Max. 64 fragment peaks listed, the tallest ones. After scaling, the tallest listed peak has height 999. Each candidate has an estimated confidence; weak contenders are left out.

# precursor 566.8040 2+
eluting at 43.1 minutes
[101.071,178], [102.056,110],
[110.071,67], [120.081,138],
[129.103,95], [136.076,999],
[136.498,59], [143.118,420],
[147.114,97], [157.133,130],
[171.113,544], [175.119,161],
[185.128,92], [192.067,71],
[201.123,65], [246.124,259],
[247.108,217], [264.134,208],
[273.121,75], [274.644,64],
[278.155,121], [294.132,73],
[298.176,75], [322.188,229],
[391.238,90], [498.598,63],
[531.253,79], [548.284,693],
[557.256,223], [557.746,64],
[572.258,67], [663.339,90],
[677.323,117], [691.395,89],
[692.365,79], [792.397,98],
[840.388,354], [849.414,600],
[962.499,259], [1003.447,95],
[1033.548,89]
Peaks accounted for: immonium E (102.056) | y1-H2O (129.103) | a2 (143.118) | y1 (147.114) | b2 (171.113) | internal-SNA (273.121) | y2 (278.155) | y3 (391.238) | y6 (663.339) | y7 (792.397) | y8 (849.414) | y9 (962.499) | y10 (1033.548)
First choice: VALGESNALMK, probability 0.99
Modifications: none | Chemical formula: C48H85N13O16S | Theoretical neutral mass: 1131.5958 Da | Precursor mass error: -2.1 ppm | Intensity explained: 35% | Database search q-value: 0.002 | Protein match: Duffy binding-like merozoite surface protein (PF3D7_1035700, Q8IJ52) | Species: Plasmodium falciparum

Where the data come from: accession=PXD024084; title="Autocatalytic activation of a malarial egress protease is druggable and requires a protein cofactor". Species: Plasmodium falciparum 3D7. Experimental condition: material: schizonts (in human erythrocytes); extract: anti-HA immunoprecipitate, SDS-PAGE gel band; fraction: gel band E. The proteins underwent trypsin digestion. Spectra were acquired by HCD fragmentation; the instrument was Orbitrap Fusion Lumos.